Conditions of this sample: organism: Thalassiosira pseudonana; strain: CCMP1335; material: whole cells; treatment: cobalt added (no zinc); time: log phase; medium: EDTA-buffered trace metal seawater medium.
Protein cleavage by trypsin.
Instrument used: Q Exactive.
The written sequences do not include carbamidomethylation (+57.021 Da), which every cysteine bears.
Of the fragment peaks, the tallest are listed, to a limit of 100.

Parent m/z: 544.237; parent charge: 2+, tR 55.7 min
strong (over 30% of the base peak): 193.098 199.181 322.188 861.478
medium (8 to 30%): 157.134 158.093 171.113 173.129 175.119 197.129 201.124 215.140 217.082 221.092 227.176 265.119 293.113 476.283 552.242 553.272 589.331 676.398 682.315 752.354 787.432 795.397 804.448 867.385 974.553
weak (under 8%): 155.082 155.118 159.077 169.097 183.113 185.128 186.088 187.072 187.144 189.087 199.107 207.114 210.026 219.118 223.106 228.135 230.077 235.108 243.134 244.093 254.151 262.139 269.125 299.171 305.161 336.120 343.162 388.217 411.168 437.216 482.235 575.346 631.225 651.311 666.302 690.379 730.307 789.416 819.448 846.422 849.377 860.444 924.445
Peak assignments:
m/z 158.09: y1-17
m/z 175.12: y1
m/z 193.10: a2
m/z 221.09: b2
m/z 305.16: y2-17
m/z 322.19: y2
m/z 336.12: b3
m/z 437.22: y3
m/z 552.24: y4
m/z 651.31: y5
m/z 752.35: y6
m/z 849.38: y7-18
m/z 867.39: y7
Suggested sequence: GYDTVDDFR (99%)
PTMs: none
Formula: C47H66N12O18
Calculated mass: 1086.4618 Da
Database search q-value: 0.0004
Protein match: Dihydroorotate dehydrogenase (fumarate) (THAPSDRAFT_262575, B8C398)
Protein positions: 314-322